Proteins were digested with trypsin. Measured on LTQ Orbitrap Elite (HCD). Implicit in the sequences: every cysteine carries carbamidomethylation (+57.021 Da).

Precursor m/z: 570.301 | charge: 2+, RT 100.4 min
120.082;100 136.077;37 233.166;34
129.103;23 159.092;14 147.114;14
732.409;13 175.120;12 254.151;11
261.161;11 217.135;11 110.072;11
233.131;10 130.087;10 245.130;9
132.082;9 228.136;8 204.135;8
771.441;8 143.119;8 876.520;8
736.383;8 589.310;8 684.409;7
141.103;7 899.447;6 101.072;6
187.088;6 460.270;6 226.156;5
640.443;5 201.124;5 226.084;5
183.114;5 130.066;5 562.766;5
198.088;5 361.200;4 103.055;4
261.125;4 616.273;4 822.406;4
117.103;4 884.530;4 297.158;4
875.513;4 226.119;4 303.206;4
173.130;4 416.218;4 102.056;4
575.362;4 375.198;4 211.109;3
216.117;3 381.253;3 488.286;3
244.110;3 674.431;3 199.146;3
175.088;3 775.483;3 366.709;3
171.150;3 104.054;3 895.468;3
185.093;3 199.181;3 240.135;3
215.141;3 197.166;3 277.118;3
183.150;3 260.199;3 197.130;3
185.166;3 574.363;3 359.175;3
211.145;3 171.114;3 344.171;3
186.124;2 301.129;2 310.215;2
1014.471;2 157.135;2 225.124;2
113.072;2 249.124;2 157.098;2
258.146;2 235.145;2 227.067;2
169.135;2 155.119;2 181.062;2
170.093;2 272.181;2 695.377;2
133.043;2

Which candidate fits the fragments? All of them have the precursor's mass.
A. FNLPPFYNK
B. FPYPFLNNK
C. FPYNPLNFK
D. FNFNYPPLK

Pick B, FPYPFLNNK.

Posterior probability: 0.99
Ions assigned: y1 147.114 | y2 261.161 | y3 375.198 | y4 488.286 | y6 732.409 | y6(2+) 366.709 | y7 895.468 | b2 245.130 | y1-18 129.103 | y1-17 130.087 | a2 217.135 | imm. F 120.082 | imm. Y 136.077